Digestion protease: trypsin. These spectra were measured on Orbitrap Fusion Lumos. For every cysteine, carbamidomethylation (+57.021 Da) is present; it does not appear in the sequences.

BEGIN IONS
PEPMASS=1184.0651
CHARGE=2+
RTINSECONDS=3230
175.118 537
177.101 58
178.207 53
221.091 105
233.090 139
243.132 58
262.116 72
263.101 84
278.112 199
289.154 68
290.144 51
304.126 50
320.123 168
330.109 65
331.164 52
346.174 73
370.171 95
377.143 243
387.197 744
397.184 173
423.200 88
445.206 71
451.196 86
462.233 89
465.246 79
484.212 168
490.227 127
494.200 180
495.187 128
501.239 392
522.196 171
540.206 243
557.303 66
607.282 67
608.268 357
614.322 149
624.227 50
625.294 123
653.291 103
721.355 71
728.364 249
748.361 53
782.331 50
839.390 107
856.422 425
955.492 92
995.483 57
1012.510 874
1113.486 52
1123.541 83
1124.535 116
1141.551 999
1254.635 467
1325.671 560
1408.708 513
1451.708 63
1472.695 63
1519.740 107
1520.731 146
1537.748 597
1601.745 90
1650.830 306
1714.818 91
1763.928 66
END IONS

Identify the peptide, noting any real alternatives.
YGGFDLLEM[Oxidation]AIEGVQNLNPDR
Confidence: 99%

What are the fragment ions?
mz,ion
175.118,y(1)
221.091,b(2)
243.132,LE internal
262.116,GGF internal
263.101,FD internal
278.112,b(3)
290.144,y(2)
320.123,GFD internal
370.171,y(3)-NH3
377.143,GGFD internal
387.197,y(3)
484.212,y(4)-NH3
501.239,y(4)
522.196,b(5)-H2O
540.206,b(5)
614.322,y(5)
625.294,a(6)
653.291,b(6)
728.364,y(6)
748.361,b(7)-H2O
839.390,y(7)-NH3
856.422,y(7)
955.492,y(8)
995.483,y(9)-NH3
1012.510,y(9)
1113.486,b(10)
1123.541,y(10)-H2O
1124.535,y(10)-NH3
1141.551,y(10)
1254.635,y(11)
1325.671,y(12)
1408.708,y(13)-CH4SO
1472.695,y(13)
1537.748,y(14)-CH4SO
1601.745,y(14)
1650.830,y(15)-CH4SO
1714.818,y(15)
1763.928,y(16)-CH4SO

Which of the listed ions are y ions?
y1, y2, y3, y4, y5, y6, y7, y8, y9, y10, y11, y12, y13, y14 and y15.